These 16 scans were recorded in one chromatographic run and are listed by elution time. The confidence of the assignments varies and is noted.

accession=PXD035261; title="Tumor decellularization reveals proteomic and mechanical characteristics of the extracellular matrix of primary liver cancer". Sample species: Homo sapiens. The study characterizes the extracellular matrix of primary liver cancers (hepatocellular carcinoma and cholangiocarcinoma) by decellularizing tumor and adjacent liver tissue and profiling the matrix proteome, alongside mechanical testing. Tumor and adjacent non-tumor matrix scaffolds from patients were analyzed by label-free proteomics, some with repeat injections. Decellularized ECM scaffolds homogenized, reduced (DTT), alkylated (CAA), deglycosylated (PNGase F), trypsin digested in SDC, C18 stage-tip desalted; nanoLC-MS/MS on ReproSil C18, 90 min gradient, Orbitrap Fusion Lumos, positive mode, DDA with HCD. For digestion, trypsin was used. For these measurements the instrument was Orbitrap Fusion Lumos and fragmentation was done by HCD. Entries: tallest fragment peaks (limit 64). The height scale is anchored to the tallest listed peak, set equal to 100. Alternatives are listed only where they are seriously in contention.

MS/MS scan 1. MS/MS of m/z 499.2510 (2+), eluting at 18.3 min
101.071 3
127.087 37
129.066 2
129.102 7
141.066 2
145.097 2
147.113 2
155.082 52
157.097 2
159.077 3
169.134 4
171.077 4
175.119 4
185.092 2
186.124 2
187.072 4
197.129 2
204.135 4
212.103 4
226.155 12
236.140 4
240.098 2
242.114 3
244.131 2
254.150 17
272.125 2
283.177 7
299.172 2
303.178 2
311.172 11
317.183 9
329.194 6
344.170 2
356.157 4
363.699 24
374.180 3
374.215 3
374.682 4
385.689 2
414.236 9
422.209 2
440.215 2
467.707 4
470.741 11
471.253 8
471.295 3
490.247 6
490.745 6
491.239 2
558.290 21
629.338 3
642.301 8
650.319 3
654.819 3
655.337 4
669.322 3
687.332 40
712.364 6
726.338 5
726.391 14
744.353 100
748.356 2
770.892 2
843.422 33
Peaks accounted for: 127.087: a(2) | 129.102: y(1)-H2O | 147.113: y(1) | 155.082: b(2) | 157.097: internal-VG | 169.134: internal-PV-CO | 171.077: internal-GP(ox) | 186.124: y(2)-H2O | 197.129: internal-PV | 204.135: y(2) | 226.155: a(3) | 236.140: b(3)-H2O | 244.131: y(5)(2+) | 254.150: b(3) | 283.177: a(4) | 299.172: y(3)-H2O | 311.172: b(4) | 317.183: y(3) | 344.170: y(7)(2+) | 470.741: y(10)(2+) | 490.247: parent-H2O(2+) | 490.745: parent-H2O(2+) isotope | 669.322: y(7)-H2O | 687.332: y(7) | 726.338: y(8)-H2O | 744.353: y(8) | 843.422: y(9)
Candidate peptides:
  GPVGP(ox)SGP(ox)P(ox)GK, probability 70%

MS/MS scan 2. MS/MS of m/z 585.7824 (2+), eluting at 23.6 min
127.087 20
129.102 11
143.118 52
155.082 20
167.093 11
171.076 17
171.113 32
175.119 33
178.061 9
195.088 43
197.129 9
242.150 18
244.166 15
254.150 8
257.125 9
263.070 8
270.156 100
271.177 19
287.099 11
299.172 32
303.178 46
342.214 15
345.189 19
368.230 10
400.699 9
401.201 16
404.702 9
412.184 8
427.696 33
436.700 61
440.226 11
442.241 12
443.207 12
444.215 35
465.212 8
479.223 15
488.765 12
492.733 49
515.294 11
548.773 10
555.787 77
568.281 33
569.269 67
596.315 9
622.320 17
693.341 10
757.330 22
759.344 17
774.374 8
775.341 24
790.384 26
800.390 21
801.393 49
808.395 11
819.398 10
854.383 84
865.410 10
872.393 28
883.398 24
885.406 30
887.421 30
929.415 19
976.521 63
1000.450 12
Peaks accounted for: 143.118: a(2) | 171.113: b(2) | 175.119: y(1) | 242.150: b(3) | 270.156: y(2)-H2O | 271.177: a(4) | 299.172: b(4) | 345.189: y(3) | 404.702: y(8)-CH4SO(2+) | 436.700: y(8)(2+) | 440.226: y(4)-H2O | 465.212: y(9)(2+) | 775.341: y(7) | 808.395: y(8)-CH4SO | 819.398: b(10)-CH4SO | 872.393: y(8) | 883.398: b(10) | 929.415: y(9) | 1000.450: y(10)
Candidate peptides:
  GLAGPP(ox)GM(ox)P(ox)GP(ox)R, probability 30%
  GLAGP(ox)P(ox)GM(ox)P(ox)GPR, probability 25%
  GLAGP(ox)P(ox)GM(ox)PGP(ox)R, probability 10%
  GLAGP(ox)P(ox)GMP(ox)GP(ox)R, probability 5%
The fragments leave the site open.

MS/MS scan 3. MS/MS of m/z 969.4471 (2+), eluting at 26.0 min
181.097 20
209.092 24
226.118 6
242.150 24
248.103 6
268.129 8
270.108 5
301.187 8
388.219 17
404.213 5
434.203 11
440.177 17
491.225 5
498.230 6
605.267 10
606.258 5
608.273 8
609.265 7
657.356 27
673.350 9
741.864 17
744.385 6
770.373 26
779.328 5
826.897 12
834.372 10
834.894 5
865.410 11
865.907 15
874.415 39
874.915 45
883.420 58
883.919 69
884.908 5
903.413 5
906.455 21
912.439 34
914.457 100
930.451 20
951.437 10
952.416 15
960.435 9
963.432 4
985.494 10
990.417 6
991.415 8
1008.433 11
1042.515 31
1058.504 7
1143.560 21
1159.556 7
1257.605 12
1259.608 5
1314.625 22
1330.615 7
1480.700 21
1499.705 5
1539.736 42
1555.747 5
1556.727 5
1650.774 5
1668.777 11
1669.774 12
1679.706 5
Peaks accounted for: 268.129: internal-GPP(ox) | 270.108: b(3) | 301.187: y(3) | 388.219: y(4) | 440.177: b(5) | 657.356: y(7) | 744.385: y(8) | 834.894: y(19)(2+) | 874.415: y(20)-H2O(2+) | 874.915: y(20)-NH3(2+) | 883.420: y(20)(2+) | 883.919: y(20)(2+) isotope | 903.413: y(21)-NH3(2+) | 914.457: y(10) | 960.435: parent-H2O(2+) | 985.494: y(11) | 1042.515: y(12) | 1143.560: y(13) | 1257.605: y(14) | 1314.625: y(15) | 1480.700: y(17)-H2O | 1650.774: y(19)-H2O | 1668.777: y(19) | 1669.774: y(19) isotope
Candidate peptides:
  DGPP(ox)GP(ox)AGNTGAP(ox)GSP(ox)GVSGPK, probability 70%

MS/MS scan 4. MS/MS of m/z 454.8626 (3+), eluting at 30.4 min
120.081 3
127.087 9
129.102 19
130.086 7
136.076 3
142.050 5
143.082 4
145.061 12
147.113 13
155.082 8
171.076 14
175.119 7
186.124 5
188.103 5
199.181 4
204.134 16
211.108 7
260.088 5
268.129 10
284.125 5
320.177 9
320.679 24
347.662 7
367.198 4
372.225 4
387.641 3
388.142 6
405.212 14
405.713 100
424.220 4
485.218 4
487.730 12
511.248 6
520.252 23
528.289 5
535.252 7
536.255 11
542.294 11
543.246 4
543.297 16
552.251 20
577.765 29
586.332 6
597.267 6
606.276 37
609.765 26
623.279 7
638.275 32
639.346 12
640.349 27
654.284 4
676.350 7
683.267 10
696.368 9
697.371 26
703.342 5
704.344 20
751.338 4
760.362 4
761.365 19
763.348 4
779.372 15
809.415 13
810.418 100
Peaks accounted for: 120.081: imm. F | 136.076: imm. Y | 145.061: b(2) | 175.119: y(1) | 260.088: b(3) | 485.218: y(3) | 487.730: y(7)(2+) | 520.252: y(8)-CH4SO(2+) | 543.246: y(8)-H2O(2+) | 552.251: y(8)(2+) | 577.765: y(9)-CH4SO(2+) | 606.276: y(10)-CH4SO(2+) | 609.765: y(9)(2+) | 638.275: y(10)(2+)
Candidate peptides:
  SGN(deam)EGREFYM(ox)R, probability 80%

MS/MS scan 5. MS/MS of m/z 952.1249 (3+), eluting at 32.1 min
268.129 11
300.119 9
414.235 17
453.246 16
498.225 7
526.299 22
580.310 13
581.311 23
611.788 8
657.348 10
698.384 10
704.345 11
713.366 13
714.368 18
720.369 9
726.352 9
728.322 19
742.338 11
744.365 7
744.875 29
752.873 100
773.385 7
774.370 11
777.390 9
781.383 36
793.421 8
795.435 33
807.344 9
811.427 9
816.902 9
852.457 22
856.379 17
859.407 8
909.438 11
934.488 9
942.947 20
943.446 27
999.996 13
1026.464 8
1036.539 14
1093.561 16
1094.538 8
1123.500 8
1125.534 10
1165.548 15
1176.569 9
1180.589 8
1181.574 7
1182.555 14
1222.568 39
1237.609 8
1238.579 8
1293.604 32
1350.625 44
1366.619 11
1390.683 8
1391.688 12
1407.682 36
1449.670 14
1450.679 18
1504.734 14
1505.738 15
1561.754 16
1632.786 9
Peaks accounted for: 268.129: internal-GPP(ox) | 300.119: internal-P(ox)GE | 414.235: y(4)-NH3 | 611.788: b(14)(2+) | 698.384: y(7) | 704.345: y(16)(2+) | 742.338: b(8) | 744.365: y(17)-NH3(2+) | 752.873: y(17)(2+) | 781.383: y(18)(2+) | 795.435: y(8) | 816.902: y(19)(2+) | 852.457: y(9) | 856.379: b(10) | 909.438: y(31)(3+) | 999.996: y(23)(2+) | 1036.539: y(11) | 1093.561: y(12) | 1123.500: b(13) | 1180.589: y(13) | 1222.568: b(14) | 1237.609: y(14) | 1293.604: b(15) | 1350.625: b(16) | 1407.682: y(16) | 1504.734: y(17) | 1505.738: y(17) isotope | 1561.754: y(18) | 1632.786: y(19)
Candidate peptides:
  GAP(ox)GEKGEGGPP(ox)GVAGPP(ox)GGSGP(ox)AGPP(ox)GPQGVK, probability 30%

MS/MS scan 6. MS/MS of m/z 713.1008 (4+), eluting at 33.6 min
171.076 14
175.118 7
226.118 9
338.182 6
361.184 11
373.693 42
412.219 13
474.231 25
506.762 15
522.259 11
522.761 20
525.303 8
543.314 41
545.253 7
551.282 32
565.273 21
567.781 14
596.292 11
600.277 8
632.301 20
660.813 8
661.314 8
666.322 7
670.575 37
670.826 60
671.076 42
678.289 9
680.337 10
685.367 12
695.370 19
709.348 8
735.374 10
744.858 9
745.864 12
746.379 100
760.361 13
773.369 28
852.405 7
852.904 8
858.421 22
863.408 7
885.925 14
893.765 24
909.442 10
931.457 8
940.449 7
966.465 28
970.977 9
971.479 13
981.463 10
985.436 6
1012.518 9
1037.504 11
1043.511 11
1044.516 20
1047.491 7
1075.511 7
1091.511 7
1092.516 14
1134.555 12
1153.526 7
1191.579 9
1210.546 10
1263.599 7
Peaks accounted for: 175.118: y(1) | 361.184: y(3) | 565.273: b(6) | 567.781: y(11)(2+) | 596.292: y(12)(2+) | 670.575: y(28)(4+) | 670.826: y(28)(4+) isotope | 671.076: y(28)(4+) 2nd isotope | 680.337: y(14)(2+) | 735.374: b(8) | 745.864: b(16)(2+) | 852.405: y(18)(2+) | 852.904: y(18)(2+) isotope | 858.421: b(19)(2+) | 893.765: y(28)(3+) | 931.457: y(29)(3+) | 1134.555: y(11) | 1191.579: y(12)
Candidate peptides:
  GIP(ox)GSHGLP(ox)GP(ox)KGETGPAGP(ox)AGYP(ox)GAKGER, probability 35%

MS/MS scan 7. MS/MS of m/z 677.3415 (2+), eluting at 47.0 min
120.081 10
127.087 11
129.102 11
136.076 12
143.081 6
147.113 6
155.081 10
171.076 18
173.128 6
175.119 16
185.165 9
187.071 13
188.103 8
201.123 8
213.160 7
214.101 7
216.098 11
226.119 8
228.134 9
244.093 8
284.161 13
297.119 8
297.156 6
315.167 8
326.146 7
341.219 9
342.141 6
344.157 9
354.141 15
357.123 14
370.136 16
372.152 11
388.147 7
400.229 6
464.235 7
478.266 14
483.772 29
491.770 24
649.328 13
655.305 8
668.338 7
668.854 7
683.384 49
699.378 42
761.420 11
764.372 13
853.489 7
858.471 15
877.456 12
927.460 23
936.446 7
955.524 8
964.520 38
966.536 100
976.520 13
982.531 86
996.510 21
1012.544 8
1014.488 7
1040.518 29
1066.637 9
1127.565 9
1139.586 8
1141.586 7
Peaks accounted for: 175.119: y(1) | 187.071: b(2) | 216.098: a(3) | 244.093: b(3) | 284.161: internal-P(ox)GL | 344.157: a(5) | 354.141: b(5)-H2O | 372.152: b(5) | 491.770: y(10)(2+) | 655.305: b(8) | 668.338: parent-H2O(2+) | 699.378: y(7) | 982.531: y(10)
Candidate peptides:
  GEGGAP(ox)GLP(ox)GIAGP(ox)R, probability 35%

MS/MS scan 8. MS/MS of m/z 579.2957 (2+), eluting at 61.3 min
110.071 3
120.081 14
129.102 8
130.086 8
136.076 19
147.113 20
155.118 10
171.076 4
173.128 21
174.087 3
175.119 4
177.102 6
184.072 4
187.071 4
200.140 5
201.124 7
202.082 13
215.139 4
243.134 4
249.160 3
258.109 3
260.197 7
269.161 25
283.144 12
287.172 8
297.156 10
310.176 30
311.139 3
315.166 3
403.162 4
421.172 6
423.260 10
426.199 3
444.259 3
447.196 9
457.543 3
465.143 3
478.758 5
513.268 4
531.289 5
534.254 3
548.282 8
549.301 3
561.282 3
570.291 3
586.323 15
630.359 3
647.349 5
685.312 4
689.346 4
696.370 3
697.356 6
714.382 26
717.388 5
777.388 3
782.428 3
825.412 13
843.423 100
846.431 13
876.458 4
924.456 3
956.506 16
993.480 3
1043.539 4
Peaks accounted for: 129.102: y(1)-H2O | 130.086: y(1)-NH3 | 136.076: imm. Y | 147.113: y(1) | 173.128: internal-SI-CO | 174.087: a(3) | 184.072: b(3)-H2O | 201.124: internal-SI | 202.082: b(3) | 215.139: internal-IQ(deam)-CO | 243.134: internal-IQ(deam) | 258.109: internal-Q(deam)Q | 287.172: a(4) | 297.156: b(4)-H2O | 310.176: y(2) | 315.166: b(4) | 421.172: internal-Q(deam)QY | 423.260: y(3) | 426.199: b(5)-H2O | 478.758: y(7)(2+) | 513.268: y(8)-H2O(2+) | 534.254: internal-IQ(deam)QY | 570.291: parent-H2O(2+) | 586.323: y(4) | 697.356: y(5)-NH3 | 714.382: y(5) | 843.423: y(6) | 956.506: y(7) | 1043.539: y(8)
Candidate peptides:
  GGSIQ(deam)QYIYK, probability 99%
Molecular formula: C53H80N12O17
Cleavages seen: 8 of 9
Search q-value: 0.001
Order not shown by the fragments: none

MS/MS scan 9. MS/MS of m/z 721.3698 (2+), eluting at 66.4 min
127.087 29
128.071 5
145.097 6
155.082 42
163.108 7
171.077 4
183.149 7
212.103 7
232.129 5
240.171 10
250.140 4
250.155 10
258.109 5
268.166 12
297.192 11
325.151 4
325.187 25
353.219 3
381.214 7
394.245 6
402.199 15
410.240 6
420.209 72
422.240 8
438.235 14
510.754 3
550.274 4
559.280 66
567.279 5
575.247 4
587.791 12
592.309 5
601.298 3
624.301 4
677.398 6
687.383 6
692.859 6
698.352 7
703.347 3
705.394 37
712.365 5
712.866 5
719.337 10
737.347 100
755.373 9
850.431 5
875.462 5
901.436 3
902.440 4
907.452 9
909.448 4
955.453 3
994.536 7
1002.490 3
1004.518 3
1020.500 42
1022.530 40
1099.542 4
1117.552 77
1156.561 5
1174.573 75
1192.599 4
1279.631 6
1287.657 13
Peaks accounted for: none
Candidate peptides: unidentified

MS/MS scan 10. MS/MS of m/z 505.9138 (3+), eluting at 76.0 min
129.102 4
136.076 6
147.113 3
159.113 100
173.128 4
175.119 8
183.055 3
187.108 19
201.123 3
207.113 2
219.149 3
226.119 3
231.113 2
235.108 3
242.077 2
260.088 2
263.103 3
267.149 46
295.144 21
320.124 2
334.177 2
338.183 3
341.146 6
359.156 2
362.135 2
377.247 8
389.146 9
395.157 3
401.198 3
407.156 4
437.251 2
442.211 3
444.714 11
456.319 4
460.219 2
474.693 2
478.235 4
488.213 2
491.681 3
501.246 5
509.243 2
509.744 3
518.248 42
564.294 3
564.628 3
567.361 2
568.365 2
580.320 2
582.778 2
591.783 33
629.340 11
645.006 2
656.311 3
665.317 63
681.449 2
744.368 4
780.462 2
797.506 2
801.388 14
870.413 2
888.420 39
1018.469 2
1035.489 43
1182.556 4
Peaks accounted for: 136.076: imm. Y | 159.113: a(2) | 175.119: y(1) | 187.108: b(2) | 207.113: internal-FS-CO | 235.108: internal-FS | 242.077: internal-SGD-H2O | 260.088: internal-SGD | 267.149: internal-FF-CO | 295.144: internal-FF | 334.177: b(3) | 338.183: y(2) | 401.198: y(6)(2+) | 407.156: internal-FSGD | 442.211: internal-FFF | 444.714: y(7)(2+) | 501.246: y(3) | 509.243: y(8)-H2O(2+) | 518.248: y(8)(2+) | 582.778: y(9)-H2O(2+) | 591.783: y(9)(2+) | 629.340: y(4) | 656.311: y(10)-H2O(2+) | 665.317: y(10)(2+) | 744.368: y(5) | 801.388: y(6) | 870.413: y(7)-H2O | 888.420: y(7) | 1018.469: y(8)-NH3 | 1035.489: y(8) | 1182.556: y(9)
Candidate peptides:
  SVFFFSGDKYYR, probability 99%
Molecular formula: C74H98N16O19
Cleavages seen: 10 of 11
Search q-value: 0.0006
Cleavage: one end was not made by the enzyme
Order not shown by the fragments: S1-V2

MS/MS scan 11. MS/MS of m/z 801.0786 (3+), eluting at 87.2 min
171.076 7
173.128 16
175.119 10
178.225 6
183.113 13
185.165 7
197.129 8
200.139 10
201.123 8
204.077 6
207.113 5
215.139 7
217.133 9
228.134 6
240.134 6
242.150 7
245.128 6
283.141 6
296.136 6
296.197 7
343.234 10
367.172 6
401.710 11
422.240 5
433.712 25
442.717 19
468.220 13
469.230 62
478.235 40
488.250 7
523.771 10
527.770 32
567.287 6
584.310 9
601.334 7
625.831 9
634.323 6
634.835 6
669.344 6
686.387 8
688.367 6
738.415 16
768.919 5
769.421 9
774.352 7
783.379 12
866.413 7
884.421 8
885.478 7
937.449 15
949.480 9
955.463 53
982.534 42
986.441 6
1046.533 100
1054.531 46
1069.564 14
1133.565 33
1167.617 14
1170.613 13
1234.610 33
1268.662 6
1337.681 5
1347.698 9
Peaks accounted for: 197.129: internal-PV | 215.139: internal-LT | 217.133: internal-PF-CO | 245.128: internal-PF | 283.141: b(6)(2+) | 296.136: b(3) | 343.234: y(3) | 367.172: b(4) | 401.710: y(8)(2+) | 433.712: b(9)-H2O(2+) | 442.717: b(9)(2+) | 468.220: b(5) | 469.230: b(10)-H2O(2+) | 478.235: b(10)(2+) | 488.250: internal-PAFTA | 523.771: y(10)(2+) | 527.770: b(11)(2+) | 567.287: y(11)(2+) | 584.310: b(12)(2+) | 625.831: b(13)-H2O(2+) | 634.323: y(6) | 634.835: b(13)(2+) | 669.344: b(14)-H2O(2+) | 738.415: y(8)-CH4SO | 783.379: b(8) | 866.413: b(9)-H2O | 884.421: b(9) | 885.478: y(9)-CH4SO | 937.449: b(10)-H2O | 949.480: y(9) | 955.463: b(10) | 982.534: y(10)-CH4SO | 1046.533: y(10) | 1054.531: b(11) | 1069.564: y(11)-CH4SO | 1133.565: y(11) | 1167.617: b(12) | 1170.613: y(12)-CH4SO | 1234.610: y(12) | 1268.662: b(13) | 1337.681: b(14)-H2O | 1347.698: y(13)
Candidate peptides:
  SAHATPAFTAVLTSPFPASGM(ox)PVK, probability 95%
Molecular formula: C109H169N27O32S
Cleavages seen: 15 of 23
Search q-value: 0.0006
Cleavage: one end was not made by the enzyme
Order not shown by the fragments: S1-H3, A7-F8, P17-A18, S19-M21, P22-K24

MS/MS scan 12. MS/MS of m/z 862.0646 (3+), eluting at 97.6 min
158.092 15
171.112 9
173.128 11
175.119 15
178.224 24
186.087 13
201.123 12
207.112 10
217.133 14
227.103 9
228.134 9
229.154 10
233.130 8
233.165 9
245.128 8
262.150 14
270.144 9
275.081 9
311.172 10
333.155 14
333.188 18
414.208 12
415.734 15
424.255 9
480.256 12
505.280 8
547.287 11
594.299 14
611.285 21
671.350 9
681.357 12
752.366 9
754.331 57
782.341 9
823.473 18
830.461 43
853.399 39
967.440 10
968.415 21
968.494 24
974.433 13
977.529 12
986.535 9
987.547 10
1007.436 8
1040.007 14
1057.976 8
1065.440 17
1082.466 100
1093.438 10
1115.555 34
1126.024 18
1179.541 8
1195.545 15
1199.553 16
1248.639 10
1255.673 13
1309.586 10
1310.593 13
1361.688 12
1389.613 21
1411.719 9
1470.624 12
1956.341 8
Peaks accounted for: 158.092: y(1)-NH3 | 175.119: y(1) | 228.134: internal-NI | 245.128: y(2)-NH3 | 262.150: y(2) | 275.081: internal-C(cam)N | 333.155: internal-NFA | 333.188: y(3) | 480.256: y(4) | 505.280: internal-PFLF | 547.287: b(5)-CH4SO | 594.299: y(5) | 611.285: b(5) | 754.331: y(6) | 853.399: y(7) | 968.415: y(8) | 968.494: b(8) | 1065.440: y(9)-NH3 | 1082.466: y(9) | 1115.555: b(9) | 1195.545: y(10) | 1309.586: y(11) | 1310.593: y(11) isotope | 1389.613: b(11)
Candidate peptides:
  KFSTM(ox)PFLFC(cam)NINN(deam)VC(cam)NFASR, probability 65%
  KFSTM(ox)PFLFC(cam)NIN(deam)NVC(cam)NFASR, probability 35%
The fragments leave the site open.

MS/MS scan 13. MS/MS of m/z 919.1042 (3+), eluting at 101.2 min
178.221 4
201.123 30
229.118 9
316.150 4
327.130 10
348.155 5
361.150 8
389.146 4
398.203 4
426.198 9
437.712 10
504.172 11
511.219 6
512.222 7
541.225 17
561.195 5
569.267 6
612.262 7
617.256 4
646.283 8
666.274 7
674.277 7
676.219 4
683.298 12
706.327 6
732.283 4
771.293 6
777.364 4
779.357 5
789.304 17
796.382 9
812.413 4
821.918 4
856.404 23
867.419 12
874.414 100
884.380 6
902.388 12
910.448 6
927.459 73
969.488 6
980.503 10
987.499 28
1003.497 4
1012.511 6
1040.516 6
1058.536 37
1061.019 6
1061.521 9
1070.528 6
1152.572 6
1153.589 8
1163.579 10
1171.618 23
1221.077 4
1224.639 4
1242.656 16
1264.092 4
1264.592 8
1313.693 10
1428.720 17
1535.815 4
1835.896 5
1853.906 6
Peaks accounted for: 201.123: internal-IS | 316.150: internal-ISD | 327.130: internal-PDN | 426.198: internal-PDNV | 437.712: y(8)(2+) | 541.225: internal-PDNVD | 569.267: y(5) | 612.262: internal-PDNVDA | 617.256: b(6) | 706.327: y(6) | 732.283: b(7) | 771.293: b(8)-H2O | 777.364: y(7) | 789.304: b(8) | 812.413: y(16)-H2O(2+) | 856.404: y(8)-H2O | 874.414: y(8) | 884.380: b(9)-H2O | 902.388: b(9) | 927.459: y(18)(2+) | 969.488: y(9)-H2O | 987.499: y(9) | 1003.497: y(20)-H2O(2+) | 1012.511: y(20)(2+) | 1040.516: y(10)-H2O | 1058.536: y(10) | 1061.019: y(21)-H2O(2+) | 1061.521: y(21)-NH3(2+) | 1171.618: y(11) | 1221.077: y(24)-NH3(2+) | 1224.639: y(12)-H2O | 1242.656: y(12) | 1264.092: y(25)-H2O(2+) | 1264.592: y(25)-NH3(2+) | 1313.693: y(13) | 1428.720: y(14) | 1835.896: y(18)-H2O | 1853.906: y(18)
Candidate peptides:
  N(-nh3)ISDGFDGIPDNVDAALALPAHSYSGR, probability 25%

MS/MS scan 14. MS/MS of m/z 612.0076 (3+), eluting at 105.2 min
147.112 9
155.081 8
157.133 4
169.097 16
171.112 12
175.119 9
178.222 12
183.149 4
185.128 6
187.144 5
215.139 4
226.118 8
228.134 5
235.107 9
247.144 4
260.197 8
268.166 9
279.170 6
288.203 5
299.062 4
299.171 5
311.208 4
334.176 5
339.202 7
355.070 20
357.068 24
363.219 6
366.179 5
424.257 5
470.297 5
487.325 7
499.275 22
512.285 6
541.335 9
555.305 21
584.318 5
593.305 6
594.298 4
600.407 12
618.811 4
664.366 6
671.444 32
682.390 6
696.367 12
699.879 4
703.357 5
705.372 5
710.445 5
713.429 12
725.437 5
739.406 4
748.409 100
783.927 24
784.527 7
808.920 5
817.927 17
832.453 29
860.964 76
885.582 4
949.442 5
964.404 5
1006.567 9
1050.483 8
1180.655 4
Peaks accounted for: 147.112: y(1) | 155.081: internal-GP | 157.133: internal-IA-CO | 169.097: internal-PA | 171.112: b(2) | 185.128: internal-IA | 187.144: y(3)(2+) | 215.139: internal-TI | 226.118: internal-GPA | 228.134: internal-LN | 260.197: y(2) | 268.166: b(3) | 299.171: internal-ALN | 311.208: a(4) | 339.202: b(4) | 470.297: y(4)-NH3 | 487.325: y(4) | 555.305: y(16)(3+) | 600.407: y(5) | 664.366: y(12)(2+) | 671.444: y(6) | 699.879: y(13)(2+) | 739.406: y(14)-H2O(2+) | 748.409: y(14)(2+) | 783.927: y(15)(2+) | 784.527: y(7) | 832.453: y(16)(2+) | 860.964: y(17)(2+) | 885.582: y(8) | 949.442: b(10) | 1050.483: b(11) | 1180.655: y(11)
Candidate peptides:
  IGPAPAFTGDTIALNIIK with a sodium ion in place of a proton (+21.982 Da); the site is not settled, probability 90%

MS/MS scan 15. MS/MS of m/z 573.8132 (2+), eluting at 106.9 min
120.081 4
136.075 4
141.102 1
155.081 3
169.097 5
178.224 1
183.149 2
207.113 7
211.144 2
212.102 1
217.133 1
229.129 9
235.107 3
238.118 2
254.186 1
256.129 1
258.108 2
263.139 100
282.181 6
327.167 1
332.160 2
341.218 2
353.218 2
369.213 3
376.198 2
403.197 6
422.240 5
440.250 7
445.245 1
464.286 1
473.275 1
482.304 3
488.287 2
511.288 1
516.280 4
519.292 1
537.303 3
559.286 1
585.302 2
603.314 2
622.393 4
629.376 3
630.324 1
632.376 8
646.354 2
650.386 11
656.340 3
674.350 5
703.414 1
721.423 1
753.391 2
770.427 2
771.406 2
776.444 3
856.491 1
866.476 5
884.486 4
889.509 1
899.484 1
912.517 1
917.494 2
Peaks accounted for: 120.081: imm. F | 136.075: imm. Y | 141.102: internal-PA-CO | 169.097: internal-PA | 183.149: internal-PI-CO | 207.113: a(2) | 211.144: internal-PI | 235.107: b(2) | 238.118: internal-GTP-H2O | 256.129: internal-GTP | 263.139: y(2) | 282.181: internal-PAI | 332.160: b(3) | 369.213: internal-IGTP | 403.197: b(4) | 440.250: internal-PAIGT | 445.245: internal-YPAI | 473.275: y(4) | 488.287: a(5) | 516.280: b(5) | 537.303: internal-PAIGTP | 646.354: a(7) | 656.340: b(7)-H2O | 674.350: b(7) | 753.391: b(8)-H2O | 771.406: b(8) | 856.491: a(9) | 866.476: b(9)-H2O | 884.486: b(9) | 912.517: y(9)
Candidate peptides:
  AYPAIGTPIPF, probability 99%
Molecular formula: C57H83N11O14
Cleavages seen: 7 of 10
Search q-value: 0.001
Cleavage: one end was not made by the enzyme
Order not shown by the fragments: A1-Y2, G6-T7, P10-F11

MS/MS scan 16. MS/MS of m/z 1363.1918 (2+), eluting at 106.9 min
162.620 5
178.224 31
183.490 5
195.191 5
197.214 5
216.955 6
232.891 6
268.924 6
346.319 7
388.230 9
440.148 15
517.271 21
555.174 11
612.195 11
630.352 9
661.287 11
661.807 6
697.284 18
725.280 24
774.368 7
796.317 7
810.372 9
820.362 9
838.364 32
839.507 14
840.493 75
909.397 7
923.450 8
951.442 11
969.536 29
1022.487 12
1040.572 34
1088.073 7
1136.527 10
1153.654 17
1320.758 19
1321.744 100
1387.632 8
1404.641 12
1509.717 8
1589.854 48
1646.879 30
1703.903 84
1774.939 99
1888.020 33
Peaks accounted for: 388.230: y(3) | 440.148: b(3) | 517.271: y(4) | 555.174: b(4) | 612.195: b(5) | 630.352: y(5) | 697.284: a(6) | 725.280: b(6) | 774.368: b(7)-CH4SO | 810.372: a(7) | 838.364: b(7) | 840.493: y(7) | 923.450: a(8) | 951.442: b(8) | 969.536: y(8) | 1022.487: b(9) | 1040.572: y(9) | 1136.527: b(11) | 1153.654: y(10) | 1321.744: y(12) | 1404.641: b(14) | 1589.854: y(15) | 1646.879: y(16) | 1703.903: y(17) | 1774.939: y(18) | 1888.020: y(19)
Candidate peptides:
  M(ox)EYDGILIAGGPGNPALAEPLIQ(deam)NVR, probability 95%
Molecular formula: C120H193N31O39S
Cleavages seen: 17 of 25
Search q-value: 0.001
Order not shown by the fragments: M1-Y3, P12-N14, P15-A16, P20-L21, N24-R26